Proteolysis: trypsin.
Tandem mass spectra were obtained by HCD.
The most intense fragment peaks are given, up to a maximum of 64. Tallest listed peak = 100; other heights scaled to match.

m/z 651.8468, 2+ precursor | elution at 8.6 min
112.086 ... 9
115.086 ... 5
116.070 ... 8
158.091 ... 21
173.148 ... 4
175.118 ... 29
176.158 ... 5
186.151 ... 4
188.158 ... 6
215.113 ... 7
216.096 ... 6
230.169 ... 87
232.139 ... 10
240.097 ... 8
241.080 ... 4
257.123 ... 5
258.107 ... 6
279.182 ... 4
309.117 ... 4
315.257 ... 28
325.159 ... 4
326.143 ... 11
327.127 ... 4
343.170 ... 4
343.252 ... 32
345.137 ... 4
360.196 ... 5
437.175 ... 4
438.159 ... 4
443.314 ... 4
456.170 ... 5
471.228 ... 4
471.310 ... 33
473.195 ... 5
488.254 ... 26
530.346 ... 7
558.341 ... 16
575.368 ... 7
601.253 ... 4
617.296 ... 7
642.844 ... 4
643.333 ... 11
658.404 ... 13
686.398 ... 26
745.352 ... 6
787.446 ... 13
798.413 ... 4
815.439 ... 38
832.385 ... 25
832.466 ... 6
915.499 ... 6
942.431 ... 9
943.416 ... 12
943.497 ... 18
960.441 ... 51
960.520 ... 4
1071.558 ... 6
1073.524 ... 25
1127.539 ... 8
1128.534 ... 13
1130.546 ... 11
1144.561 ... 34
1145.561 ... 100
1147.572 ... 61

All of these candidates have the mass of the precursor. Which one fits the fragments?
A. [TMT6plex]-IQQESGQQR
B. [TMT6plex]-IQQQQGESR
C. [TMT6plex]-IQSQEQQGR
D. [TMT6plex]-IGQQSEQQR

Candidate C, [TMT6plex]-IQSQEQQGR.

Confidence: firm, 99%
Ion assignments:
* 112.086 = R-NH3 immonium
* 158.091 = y1-NH3
* 175.118 = y1
* 215.113 = y2-NH3
* 216.096 = internal-QS
* 230.169 = cleaved tag
* 232.139 = y2
* 240.097 = internal-QE-H2O
* 257.123 = internal-QQ
* 258.107 = internal-QE
* 315.257 = a1
* 327.127 = internal-SQE-H2O
* 343.170 = y3-NH3
* 343.252 = b1
* 345.137 = internal-SQE
* 360.196 = y3
* 443.314 = a2
* 471.228 = y4-NH3
* 471.310 = b2
* 473.195 = internal-QSQE
* 488.254 = y4
* 530.346 = a3
* 558.341 = b3
* 617.296 = y5
* 642.844 = precursor-H2O^2
* 643.333 = precursor-NH3^2
* 658.404 = a4
* 686.398 = b4
* 745.352 = y6
* 787.446 = a5
* 798.413 = b5-NH3
* 815.439 = b5
* 832.385 = y7
* 915.499 = a6
* 942.431 = y8-H2O
* 943.416 = y8-NH3
* 943.497 = b6
* 960.441 = y8
* 1071.558 = b7